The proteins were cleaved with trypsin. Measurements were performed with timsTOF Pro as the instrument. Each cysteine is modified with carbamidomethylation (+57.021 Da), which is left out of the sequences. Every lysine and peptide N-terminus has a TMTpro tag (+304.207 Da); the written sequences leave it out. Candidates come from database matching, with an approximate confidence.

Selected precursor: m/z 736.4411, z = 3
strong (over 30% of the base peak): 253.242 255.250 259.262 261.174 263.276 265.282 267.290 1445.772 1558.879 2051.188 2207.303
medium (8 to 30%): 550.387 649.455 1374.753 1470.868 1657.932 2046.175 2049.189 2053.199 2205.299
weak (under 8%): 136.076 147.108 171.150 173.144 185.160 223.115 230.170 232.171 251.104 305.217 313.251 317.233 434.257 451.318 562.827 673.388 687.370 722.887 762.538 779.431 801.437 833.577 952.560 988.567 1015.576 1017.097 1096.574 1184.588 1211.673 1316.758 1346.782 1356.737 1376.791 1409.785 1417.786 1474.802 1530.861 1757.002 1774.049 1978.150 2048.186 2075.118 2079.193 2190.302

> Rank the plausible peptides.
EKEESYALVVK (firm, 99%)

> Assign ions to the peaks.
451.318 is y1 | 550.387 is y2 | 649.455 is y3 | 762.538 is y4 | 833.577 is y5 | 1774.049 is y10 | 434.257 is b1 | 562.827 is b4 2+ | 1211.673 is b5 | 1374.753 is b6 | 1445.772 is b7 | 1558.879 is b8 | 1657.932 is b9 | 1757.002 is b10 | 1356.737 is b6-H2O | 1417.786 is a7 | 1530.861 is a8 | 2207.303 is prec | 136.076 is imm Y